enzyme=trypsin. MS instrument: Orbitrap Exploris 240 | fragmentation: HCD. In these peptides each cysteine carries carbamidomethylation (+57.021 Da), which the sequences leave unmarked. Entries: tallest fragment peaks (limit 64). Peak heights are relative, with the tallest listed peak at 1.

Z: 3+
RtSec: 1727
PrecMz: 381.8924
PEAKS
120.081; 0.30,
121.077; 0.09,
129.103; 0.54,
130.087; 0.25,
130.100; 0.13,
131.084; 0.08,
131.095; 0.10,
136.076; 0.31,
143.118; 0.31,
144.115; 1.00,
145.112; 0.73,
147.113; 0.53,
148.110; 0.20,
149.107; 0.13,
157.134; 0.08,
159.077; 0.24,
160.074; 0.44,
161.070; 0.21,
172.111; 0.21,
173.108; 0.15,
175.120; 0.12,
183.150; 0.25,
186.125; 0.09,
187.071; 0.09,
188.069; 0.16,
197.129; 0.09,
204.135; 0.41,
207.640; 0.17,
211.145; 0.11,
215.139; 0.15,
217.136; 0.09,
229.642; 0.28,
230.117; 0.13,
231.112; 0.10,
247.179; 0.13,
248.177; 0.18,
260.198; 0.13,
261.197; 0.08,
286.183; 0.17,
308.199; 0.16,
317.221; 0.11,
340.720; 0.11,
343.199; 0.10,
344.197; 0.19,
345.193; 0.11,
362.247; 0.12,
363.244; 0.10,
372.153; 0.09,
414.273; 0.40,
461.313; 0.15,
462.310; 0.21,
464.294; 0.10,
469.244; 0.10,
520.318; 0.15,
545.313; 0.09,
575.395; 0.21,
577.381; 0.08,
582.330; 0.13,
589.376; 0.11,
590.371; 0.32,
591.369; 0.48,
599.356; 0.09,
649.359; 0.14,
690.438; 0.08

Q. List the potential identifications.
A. YKPPIMPIGK
Probability correct: 99%

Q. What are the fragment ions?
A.
y1-18	129.103
y1-17	130.087
immonium Y	136.076
y1	147.113
y2-18	186.125
y2	204.135
y4^2+	207.640
internal PPI	308.199
y3	317.221
y4	414.273
b4-17	469.244
y5	545.313
b5-17	582.330
b5	599.356

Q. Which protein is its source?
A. Mitogen-activated protein kinase 6 (MPK6, Q39026), residues 62 to 71.

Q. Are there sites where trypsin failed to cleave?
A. No site was missed.